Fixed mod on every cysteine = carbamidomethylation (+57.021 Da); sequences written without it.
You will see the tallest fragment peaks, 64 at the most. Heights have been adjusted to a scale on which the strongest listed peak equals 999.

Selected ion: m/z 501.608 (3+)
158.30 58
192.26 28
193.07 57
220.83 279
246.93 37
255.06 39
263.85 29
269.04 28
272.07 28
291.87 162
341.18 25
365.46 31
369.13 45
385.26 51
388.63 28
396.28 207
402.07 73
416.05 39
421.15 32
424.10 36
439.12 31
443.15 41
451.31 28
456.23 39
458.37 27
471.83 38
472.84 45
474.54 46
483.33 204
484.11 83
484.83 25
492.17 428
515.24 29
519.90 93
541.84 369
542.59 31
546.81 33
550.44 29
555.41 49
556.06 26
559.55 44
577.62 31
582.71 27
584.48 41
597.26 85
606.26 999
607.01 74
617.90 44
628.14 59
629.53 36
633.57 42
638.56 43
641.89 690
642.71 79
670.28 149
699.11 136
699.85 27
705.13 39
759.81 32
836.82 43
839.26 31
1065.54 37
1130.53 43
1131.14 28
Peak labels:
220.83	b2
263.85	a3
291.87	b3
483.33	y9-H2O^2 or y9-NH3^2
492.17	y9^2
515.24	y5
519.90	b5
541.84	y10^2
597.26	y11-H2O^2
606.26	y11^2
628.14	y6
641.89	y12^2
670.28	y13^2
699.11	y7
Best match: M(+31.99)GAEVFHALAAILK
Probability: 0.90
Theoretical neutral mass: 1501.7963 Da
Backbone bonds with an ion: 8 of 13
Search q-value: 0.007
Taxon: Trichococcus patagoniensis
Residues the ladder does not order: F6-H7, A10-K14

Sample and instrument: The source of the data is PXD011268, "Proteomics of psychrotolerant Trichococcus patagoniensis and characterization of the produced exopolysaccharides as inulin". The sample is from Trichococcus patagoniensis. Sample details: strain: DSM 18806T; material: cells; treatment: growth at 0 °C; extract: French press lysate, in-gel tryptic digest; fraction: gel slice c. Digestion was done with trypsin. The peptide ions were fragmented by CID; the mass spectrometer was LTQ Orbitrap. Low-resolution MS/MS; allow 0.5 m/z on fragment masses.